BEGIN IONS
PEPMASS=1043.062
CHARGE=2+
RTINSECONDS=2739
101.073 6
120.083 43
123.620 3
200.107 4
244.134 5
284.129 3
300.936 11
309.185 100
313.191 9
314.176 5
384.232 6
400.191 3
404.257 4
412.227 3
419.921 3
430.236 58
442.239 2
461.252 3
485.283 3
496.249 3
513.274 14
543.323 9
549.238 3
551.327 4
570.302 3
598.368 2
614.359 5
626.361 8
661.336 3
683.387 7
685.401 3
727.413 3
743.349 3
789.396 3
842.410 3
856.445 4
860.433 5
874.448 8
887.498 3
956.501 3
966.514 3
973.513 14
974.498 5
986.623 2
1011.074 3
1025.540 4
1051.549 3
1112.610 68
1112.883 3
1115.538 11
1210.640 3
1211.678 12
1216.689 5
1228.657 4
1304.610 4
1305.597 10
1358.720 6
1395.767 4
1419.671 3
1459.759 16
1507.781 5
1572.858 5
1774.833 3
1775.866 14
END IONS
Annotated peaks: {"immonium Q": 101.073, "AQ internal": 200.107, "y2-18": 244.134, "PAD internal": 284.129, "b3": 313.191, "AEI internal": 314.176, "b4": 384.232, "AQAE internal": 400.191, "y4-18": 412.227, "y4": 430.236, "QAEI internal": 442.239, "ITM(ox)V internal": 461.252, "a5": 485.283, "b5-17": 496.249, "b5": 513.274, "y5": 543.323, "a6": 598.368, "y6": 614.359, "b6": 626.361, "y7": 685.401, "b7": 727.413, "b8": 874.448, "y9": 887.498, "b9": 973.513, "y11": 1112.610, "y12": 1211.678, "y13": 1358.720, "y14-64": 1395.767, "y14": 1459.759, "y15": 1572.858}
Assignment: LAQAEITM(ox)VPQTTAALPADK (high)
Formula: C90H153N23O31S; Matched intensity: 50%; Backbone bonds with an ion: 12 of 19; Protein match: Probable transcriptional regulatory protein MX635_13140 (MX635_13140, A0AAW8RE96); Observed mass: 2084.109 Da; Order not shown by the fragments: L1-Q3, P10-Q11, P17-K20

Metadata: Experimental condition: material: bacterial cells; medium: meat simulation medium; time: exponential growth phase. For digestion, trypsin was used. MS instrument: Q Exactive HF-X | fragmentation: HCD.